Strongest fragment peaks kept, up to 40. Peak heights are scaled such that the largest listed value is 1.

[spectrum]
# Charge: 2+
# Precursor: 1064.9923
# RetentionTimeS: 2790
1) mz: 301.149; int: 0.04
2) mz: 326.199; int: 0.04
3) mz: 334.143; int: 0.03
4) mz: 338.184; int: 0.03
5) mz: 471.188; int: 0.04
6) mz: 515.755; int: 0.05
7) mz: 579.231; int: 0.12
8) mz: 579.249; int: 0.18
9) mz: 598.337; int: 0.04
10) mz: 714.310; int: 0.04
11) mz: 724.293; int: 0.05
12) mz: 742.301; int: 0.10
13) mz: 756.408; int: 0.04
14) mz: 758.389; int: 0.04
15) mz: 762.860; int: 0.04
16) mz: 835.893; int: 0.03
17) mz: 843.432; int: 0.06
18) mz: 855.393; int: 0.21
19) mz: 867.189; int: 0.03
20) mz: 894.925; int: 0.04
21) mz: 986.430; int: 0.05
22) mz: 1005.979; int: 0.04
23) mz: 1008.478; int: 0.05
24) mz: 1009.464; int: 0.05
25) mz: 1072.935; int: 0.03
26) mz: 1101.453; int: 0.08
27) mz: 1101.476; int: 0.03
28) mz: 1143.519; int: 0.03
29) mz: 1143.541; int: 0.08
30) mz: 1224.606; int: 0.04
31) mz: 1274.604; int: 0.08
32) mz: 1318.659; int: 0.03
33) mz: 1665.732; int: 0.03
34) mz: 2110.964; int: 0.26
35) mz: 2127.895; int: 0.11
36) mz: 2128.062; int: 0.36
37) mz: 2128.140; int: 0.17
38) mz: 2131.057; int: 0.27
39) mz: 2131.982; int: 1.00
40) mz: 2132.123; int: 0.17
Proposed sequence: DKGYDYIMDANSSAFIYR, probability 99%
Chemical formula: C95H137N23O31S; Theoretical neutral mass: 2127.9572 Da; Mass error: +6.1 ppm; Share of listed intensity explained: 26%; Bonds covered: 11 of 17; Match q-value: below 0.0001; Protein match: OmpH family outer membrane protein (D1631_04805, A0A3M7LE65); Residues: 134-151; Organism: Chryseobacterium nematophagum; Residues whose order the peaks leave open: D1-G3, A10-N11, S13-A14, F15-I16, Y17-R18
Annotated peaks:
mz,ion
301.149,b3
338.184,y2
579.249,b5
598.337,y4
714.310,a6
724.293,b6-18
742.301,b6
756.408,y6
843.432,y7
855.393,b7
986.430,b8
1101.453,b9
1143.541,y10
1274.604,y11
1665.732,y14

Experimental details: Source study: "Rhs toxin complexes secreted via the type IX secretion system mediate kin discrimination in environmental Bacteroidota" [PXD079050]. Sample organism: Chryseobacterium nematophagum. Recorded for this sample: material: culture supernatant (secreted proteins); time: overnight culture; extract: TCA precipitation. Cleaved with trypsin. Source instrument: timsTOF HT.